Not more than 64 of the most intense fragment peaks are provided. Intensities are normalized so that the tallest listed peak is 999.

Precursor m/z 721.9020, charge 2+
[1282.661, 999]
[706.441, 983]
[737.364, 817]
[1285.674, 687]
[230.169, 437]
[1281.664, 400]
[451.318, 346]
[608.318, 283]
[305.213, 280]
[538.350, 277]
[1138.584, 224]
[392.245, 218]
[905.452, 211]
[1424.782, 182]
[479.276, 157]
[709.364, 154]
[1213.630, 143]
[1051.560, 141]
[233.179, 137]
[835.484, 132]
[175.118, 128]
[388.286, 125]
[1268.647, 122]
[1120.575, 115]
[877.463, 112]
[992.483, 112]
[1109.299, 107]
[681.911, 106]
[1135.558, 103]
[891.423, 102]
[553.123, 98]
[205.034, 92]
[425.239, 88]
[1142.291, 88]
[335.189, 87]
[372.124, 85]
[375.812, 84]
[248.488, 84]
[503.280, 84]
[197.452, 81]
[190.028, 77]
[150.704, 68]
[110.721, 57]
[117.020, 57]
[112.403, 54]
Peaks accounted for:
451.32 y1+
538.35 y2+
706.44 y4+
835.48 y5+
1051.56 y7+
392.25 b1+
479.28 b2+
608.32 b3+
737.36 b4+
905.45 b6+
992.48 b7+
709.36 a4+
305.21 intact tag
Assignment: (+304.21)-SSEEPASK(+304.21), secure, 99%
PTMs: a TMTpro tag on the N-terminus and a TMTpro tag on K8
Calculated mass: 1441.7910 Da
Error: -1.1 ppm
Explained intensity: 43%
Cleavages seen: 6 of 7
Source protein: Zinc finger protein 512B (Zfp512b, B7ZCR6)
Position in protein: 829-836
Organism: Mus musculus
Order not shown by the fragments: P5-A6

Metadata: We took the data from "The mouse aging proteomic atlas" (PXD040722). organism=Mus musculus. Conditions of this sample: strain: C57BL/6J; genotype: wild type; mixed in run: ages 6, 15, 24 and 30 months. The digest was prepared with trypsin. The experiment used Orbitrap Fusion Lumos as its mass spectrometer.